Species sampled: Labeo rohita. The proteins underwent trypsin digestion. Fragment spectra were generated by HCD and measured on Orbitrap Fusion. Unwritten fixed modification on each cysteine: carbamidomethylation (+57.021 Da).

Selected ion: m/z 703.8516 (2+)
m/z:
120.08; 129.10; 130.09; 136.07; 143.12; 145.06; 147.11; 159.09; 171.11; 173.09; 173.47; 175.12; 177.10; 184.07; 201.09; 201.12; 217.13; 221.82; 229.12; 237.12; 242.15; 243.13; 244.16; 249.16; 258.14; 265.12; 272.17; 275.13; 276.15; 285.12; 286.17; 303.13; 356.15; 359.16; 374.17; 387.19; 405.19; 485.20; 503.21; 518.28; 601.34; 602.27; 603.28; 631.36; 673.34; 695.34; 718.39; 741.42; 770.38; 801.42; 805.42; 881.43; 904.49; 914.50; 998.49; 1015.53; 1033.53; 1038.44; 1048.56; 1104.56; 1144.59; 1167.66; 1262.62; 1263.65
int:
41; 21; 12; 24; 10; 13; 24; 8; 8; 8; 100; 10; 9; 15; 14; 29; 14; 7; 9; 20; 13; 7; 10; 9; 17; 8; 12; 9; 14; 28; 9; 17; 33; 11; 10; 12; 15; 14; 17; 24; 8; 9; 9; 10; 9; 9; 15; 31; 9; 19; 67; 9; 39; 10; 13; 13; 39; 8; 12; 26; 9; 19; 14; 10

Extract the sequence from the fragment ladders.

A neutral mass of 1405.689 Da follows from the precursor at m/z 703.8516 with charge 2+.

For the y series, read from the C-terminus and start from water plus a proton (19.018):
y1 147.11: +128.09 = K
y2 276.15: +129.04 = E
y3 405.19: +129.04 = E
y4 518.28: +113.09 = L/I
y5 631.36: +113.08 = L/I
y6 718.39: +87.03 = S
y7 805.42: +87.03 = S
y8 904.49: +99.07 = V
y9 1033.53: +129.04 = E
y10 1104.56: +71.03 = A
y12 1262.62: +158.06 = maybe A + S, or G + T; order not shown
Step from the final y ion to the whole peptide (MH+): 144.08 = an unresolved gap

b series, N-terminal end first, starting from the mass of a proton (1.007):
b? 145.06: +144.05 = maybe G + S; order not shown
b? 303.13: +158.07 = maybe A + S, or G + T; order not shown
b? 374.17: +71.04 = A
b? 503.21: +129.04 = E
b? 602.27: +99.06 = V

Sequence with mass gaps: <144.05><158.07>AEVSSLLEEK. Read L as L or I.

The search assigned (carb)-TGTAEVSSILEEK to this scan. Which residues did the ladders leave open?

144.05 Da is (carb)-T, whose residues add up to 144.053.
158.07 Da is GT, whose residues add up to 158.069.
The peptide's calculated mass is 1405.694 Da.

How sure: 0.90
Assignments:
y1-H2O 129.10
y1-NH3 130.09
b1 145.06
y1 147.11
internal TA 173.09
b2-H2O 184.07
internal AE 201.09
internal SI 201.12
internal EV 229.12
internal LE 243.13
y2-H2O 258.14
a3 275.13
y2 276.15
b3-H2O 285.12
b3 303.13
b4-H2O 356.15
internal GTAE 359.16
b4 374.17
y3-H2O 387.19
y3 405.19
b5-H2O 485.20
b5 503.21
y4 518.28
b6 602.27
y5 631.36
precursor-NH3++ 695.34
y6 718.39
y7 805.42
y8 904.49
y9-H2O 1015.53
y9 1033.53
y10 1104.56
y12 1262.62